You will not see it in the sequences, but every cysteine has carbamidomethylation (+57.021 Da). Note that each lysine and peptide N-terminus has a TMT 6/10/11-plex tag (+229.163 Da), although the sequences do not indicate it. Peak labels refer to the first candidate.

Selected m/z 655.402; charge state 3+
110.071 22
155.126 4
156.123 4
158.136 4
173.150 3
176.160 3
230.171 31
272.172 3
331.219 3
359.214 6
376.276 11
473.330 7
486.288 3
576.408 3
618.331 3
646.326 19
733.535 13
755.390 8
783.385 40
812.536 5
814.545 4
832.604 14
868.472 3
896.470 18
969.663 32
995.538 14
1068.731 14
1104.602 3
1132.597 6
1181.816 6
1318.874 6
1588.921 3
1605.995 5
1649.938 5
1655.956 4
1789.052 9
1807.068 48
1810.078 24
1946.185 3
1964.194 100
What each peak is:
110.071: H immonium
230.171: intact tag
331.219: a1
359.214: b1
376.276: y1
618.331: a4
646.326: b4
733.535: y2
755.390: a5
783.385: b5
832.604: y3
868.472: a6
896.470: b6
969.663: y4
995.538: b7
1068.731: y5
1104.602: a8
1132.597: b8
1181.816: y6
1318.874: y7
1588.921: b10
1605.995: y10
1964.194: precursor
Leading candidate: ETGEHLVHVKK - 99%
Chemical formula: C80[13C]12H153N20[15N]3O23; Explained intensity: 74%; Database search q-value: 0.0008; Protein's organism: Homo sapiens; Stretches of unproven order: T2-E4

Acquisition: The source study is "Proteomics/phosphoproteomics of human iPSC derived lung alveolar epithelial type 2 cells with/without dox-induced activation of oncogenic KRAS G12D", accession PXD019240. The biological material was derived from Homo sapiens. The sample: strain: iPSC line with NKX2-1 GFP and SFTPC tdTomato reporters; material: iPSC-derived alveolar epithelial type 2 cells; genotype: doxycycline-inducible KRAS G12D in AAVS1; extract: whole proteome; tmt mix: doxycycline vs vehicle. Digestion of the proteins employed trypsin. Acquired on Q Exactive HF-X. Processing: isotope clusters collapsed and converted to charge 1; other peaks left as measured.